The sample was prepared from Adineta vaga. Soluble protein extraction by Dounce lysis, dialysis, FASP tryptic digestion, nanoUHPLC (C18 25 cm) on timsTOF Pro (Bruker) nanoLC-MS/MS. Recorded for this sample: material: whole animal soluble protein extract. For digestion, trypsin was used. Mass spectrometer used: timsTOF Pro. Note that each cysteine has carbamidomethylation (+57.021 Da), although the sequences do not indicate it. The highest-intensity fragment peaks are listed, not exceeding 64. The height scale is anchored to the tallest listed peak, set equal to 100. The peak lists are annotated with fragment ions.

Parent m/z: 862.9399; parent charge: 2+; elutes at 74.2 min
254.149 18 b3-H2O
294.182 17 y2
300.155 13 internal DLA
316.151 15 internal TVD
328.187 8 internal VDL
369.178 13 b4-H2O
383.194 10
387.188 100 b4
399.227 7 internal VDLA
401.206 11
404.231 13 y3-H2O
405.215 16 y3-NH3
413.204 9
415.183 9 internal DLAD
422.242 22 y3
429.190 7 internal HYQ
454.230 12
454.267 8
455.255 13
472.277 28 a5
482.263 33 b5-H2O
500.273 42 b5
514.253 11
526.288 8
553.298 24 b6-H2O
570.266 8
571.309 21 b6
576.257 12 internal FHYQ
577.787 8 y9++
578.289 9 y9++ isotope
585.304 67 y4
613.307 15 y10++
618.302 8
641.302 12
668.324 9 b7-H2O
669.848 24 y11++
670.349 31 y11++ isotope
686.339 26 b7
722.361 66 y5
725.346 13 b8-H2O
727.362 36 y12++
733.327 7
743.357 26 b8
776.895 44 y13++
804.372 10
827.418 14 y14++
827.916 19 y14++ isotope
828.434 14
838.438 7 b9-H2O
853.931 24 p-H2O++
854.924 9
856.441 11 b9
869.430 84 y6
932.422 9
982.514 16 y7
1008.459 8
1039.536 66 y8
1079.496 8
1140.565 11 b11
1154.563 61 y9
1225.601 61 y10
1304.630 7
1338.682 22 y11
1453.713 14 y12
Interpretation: ATVDLADGIFHYQFK
Match probability: 0.99
Mods: none; Chemical formula: C81H117N19O23; Cleavages seen: 13 of 14; Observed mass: 1723.865 Da; Residues the ladder does not order: F14-K15